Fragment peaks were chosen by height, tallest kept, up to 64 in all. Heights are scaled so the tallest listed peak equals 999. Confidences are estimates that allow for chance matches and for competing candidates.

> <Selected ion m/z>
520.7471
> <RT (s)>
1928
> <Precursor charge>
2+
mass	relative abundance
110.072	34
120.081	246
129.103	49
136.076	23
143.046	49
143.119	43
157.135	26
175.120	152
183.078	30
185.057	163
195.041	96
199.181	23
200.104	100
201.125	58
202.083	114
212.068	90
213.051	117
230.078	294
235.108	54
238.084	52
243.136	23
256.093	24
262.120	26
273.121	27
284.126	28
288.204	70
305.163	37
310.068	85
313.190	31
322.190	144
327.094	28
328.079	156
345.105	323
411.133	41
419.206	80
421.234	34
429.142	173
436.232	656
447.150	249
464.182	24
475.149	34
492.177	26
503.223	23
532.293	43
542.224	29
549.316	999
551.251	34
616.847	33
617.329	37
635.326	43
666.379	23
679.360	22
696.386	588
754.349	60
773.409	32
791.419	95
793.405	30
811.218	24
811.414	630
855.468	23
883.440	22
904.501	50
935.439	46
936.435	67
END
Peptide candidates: {"DNDFLNFR": 0.99}
Modifications: none; Calculated mass: 1039.4723 Da; Share of listed intensity explained: 69%; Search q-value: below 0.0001
Annotation: imm. F (120.081), y1 (175.120), a2 (202.083), b2-H2O (212.068), b2-NH3 (213.051), b2 (230.078), internal NF (262.120), y2-NH3 (305.163), y2 (322.190), b3-H2O (327.094), b3-NH3 (328.079), b3 (345.105), y3-NH3 (419.206), y3 (436.232), a4 (464.182), b4-NH3 (475.149), b4 (492.177), y4-NH3 (532.293), y4 (549.316), y5-NH3 (679.360), y5 (696.386), y6-H2O (793.405), y6 (811.414)

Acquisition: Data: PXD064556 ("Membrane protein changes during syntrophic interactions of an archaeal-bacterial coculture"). Species in the dataset: Nitratidesulfovibrio vulgaris str. Hildenborough and Methanococcus maripaludis S2. Sample details: material: whole cells; medium: CCMA medium, anaerobic, 37 °C; time: stationary phase. Protease used: trypsin. Acquired on Orbitrap Exploris 480 with HCD.